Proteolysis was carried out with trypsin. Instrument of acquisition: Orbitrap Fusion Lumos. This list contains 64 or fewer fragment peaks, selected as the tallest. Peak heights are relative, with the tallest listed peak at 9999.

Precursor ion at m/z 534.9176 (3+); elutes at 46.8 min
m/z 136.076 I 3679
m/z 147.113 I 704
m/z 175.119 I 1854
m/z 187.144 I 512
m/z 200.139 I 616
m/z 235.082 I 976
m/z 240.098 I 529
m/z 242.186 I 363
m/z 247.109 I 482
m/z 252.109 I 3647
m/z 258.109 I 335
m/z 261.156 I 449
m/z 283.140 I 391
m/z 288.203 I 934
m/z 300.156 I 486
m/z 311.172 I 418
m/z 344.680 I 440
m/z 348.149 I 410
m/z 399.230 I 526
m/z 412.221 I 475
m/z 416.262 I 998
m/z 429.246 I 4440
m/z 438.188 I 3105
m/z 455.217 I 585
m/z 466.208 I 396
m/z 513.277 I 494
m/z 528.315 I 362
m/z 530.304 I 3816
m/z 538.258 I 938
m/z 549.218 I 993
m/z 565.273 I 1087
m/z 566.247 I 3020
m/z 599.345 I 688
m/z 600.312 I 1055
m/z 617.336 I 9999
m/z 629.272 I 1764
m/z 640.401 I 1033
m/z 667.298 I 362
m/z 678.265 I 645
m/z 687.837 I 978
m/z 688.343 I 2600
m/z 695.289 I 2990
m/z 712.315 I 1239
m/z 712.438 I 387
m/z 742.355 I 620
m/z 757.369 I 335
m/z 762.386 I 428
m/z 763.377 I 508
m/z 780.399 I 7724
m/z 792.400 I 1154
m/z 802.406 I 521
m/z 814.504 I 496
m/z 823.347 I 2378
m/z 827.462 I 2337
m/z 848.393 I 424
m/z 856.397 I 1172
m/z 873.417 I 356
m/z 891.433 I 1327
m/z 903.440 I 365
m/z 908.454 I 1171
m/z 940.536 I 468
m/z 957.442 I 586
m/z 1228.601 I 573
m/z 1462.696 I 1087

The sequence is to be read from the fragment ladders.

Precursor m/z 534.9176, charge 3+, neutral mass 1601.731 Da.

y series read C-terminus first; origin at water plus a proton (19.018):
y1 175.119: +156.101 = R
y2 288.203: +113.084 = L/I
y3 416.262: +128.059 = Q
y4 530.304: +114.042 = N
y5 617.336: +87.032 = S
y6 780.399: +163.063 = Y
y7 908.454: +128.055 = Q
Going from the last y ion to the whole peptide (MH+): 694.28 = an unresolved gap

b series | from N-terminus | start H+ (1.007):
b2 252.109: +251.102 = a gap consistent with H + N
b3 438.188: +186.079 = W
b4 566.247: +128.059 = Q
b5 695.289: +129.042 = E
b6 823.347: +128.058 = Q

These steps get as far as {251.102}WQEQYSNQLR, leaving the gaps open. L = Leu or Ile.

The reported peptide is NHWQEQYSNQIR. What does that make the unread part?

- NH: calculated 251.102, observed 251.102
Whole peptide: calculated 1601.734 Da, measured 1601.731.

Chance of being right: 0.99
Peak identities: 175.12 (y1+), 288.20 (y2+), 416.26 (y3+), 530.30 (y4+), 617.34 (y5+), 780.40 (y6+), 908.45 (y7+), 252.11 (b2+), 438.19 (b3+), 566.25 (b4+), 695.29 (b5+), 348.15 (b5++), 823.35 (b6+), 513.28 (y4-NH3+), 600.31 (y5-NH3+), 762.39 (y6-H2O+), 763.38 (y6-NH3+), 891.43 (y7-NH3+), 235.08 (b2-NH3+), 549.22 (b4-NH3+), 678.27 (b5-NH3+), 667.30 (a5+), 240.10 (QE-H2O internal), 258.11 (QE internal), 136.08 (immonium Y)
Probably co-isolated: KIDIAVPANK, charge 2, m/z 534.82; its peaks: 147.11 (y1+), 242.19 (b2+), 261.16 (y2+), 429.25 (y4+), 528.32 (y5+), 640.40 (b6+), 712.44 (y7+), 827.46 (y8+)